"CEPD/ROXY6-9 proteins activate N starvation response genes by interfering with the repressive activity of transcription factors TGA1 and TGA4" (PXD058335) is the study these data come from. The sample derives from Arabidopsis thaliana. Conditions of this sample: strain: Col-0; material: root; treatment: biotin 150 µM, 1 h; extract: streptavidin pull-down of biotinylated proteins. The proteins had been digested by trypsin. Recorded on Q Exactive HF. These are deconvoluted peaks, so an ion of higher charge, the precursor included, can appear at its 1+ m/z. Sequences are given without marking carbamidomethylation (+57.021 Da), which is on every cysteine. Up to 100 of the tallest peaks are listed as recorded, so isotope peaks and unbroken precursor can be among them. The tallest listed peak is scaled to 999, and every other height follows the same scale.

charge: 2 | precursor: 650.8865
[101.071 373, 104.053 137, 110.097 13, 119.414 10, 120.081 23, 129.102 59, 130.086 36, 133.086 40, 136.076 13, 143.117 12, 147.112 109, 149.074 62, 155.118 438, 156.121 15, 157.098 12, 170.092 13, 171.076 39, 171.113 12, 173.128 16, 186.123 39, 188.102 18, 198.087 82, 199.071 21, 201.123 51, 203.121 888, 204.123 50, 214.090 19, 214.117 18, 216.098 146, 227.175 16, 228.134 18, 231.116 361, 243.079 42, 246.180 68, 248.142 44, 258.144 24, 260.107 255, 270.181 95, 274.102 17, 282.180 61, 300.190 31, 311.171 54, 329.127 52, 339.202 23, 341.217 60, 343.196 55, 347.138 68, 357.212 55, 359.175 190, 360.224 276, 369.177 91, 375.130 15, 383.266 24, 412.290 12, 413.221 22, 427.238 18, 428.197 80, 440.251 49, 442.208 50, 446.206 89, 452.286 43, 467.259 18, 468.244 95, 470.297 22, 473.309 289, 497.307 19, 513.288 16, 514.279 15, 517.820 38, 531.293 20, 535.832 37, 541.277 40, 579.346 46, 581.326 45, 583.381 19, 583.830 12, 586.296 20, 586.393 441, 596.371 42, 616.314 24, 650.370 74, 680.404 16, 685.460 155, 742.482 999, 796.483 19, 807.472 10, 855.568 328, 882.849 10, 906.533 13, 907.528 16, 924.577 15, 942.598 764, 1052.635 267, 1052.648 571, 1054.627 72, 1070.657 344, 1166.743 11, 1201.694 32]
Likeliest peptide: VMQSLGVLLNVK, near certain, 99%
Modifications: none
Formula: C58H105N15O16S
Monoisotopic mass: 1299.7584 Da
Error: +0.0 ppm
Explained intensity: 78%
Bonds covered: 11 of 11
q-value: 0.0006
Precursor neutral mass: 1299.758 Da
Marked peaks: 147.112 y1+, 246.180 y2+, 360.224 y3+, 473.309 y4+, 586.393 y5+, 685.460 y6+, 742.482 y7+, 855.568 y8+, 942.598 y9+, 1070.657 y10+, 535.832 y10++, 1201.694 y11+, 231.116 b2+, 359.175 b3+, 446.206 b4+, 616.314 b6+, 129.102 y1-H2O+, 130.086 y1-NH3+, 343.196 y3-NH3+, 1052.648 y10-H2O+, 428.197 b4-H2O+, 541.277 b5-H2O+, 203.121 a2+, 143.117 LG-CO internal, 157.098 GV internal, 171.113 LG internal, 173.128 SL-CO internal, 186.123 NV-CO internal, 188.102 QS-CO internal, 198.087 QS-H2O internal, 201.123 SL internal, 214.117 NV internal, 216.098 QS internal, 227.175 LL internal, 228.134 LN internal, 258.144 SLG internal, 260.107 MQ internal, 270.181 LGV internal, 329.127 MQS-H2O internal, 341.217 LLN internal, 347.138 MQS internal, 357.212 SLGV internal, 383.266 LGVL internal, 101.071 Q immonium, 104.053 M immonium, 204.123 a2+ isotope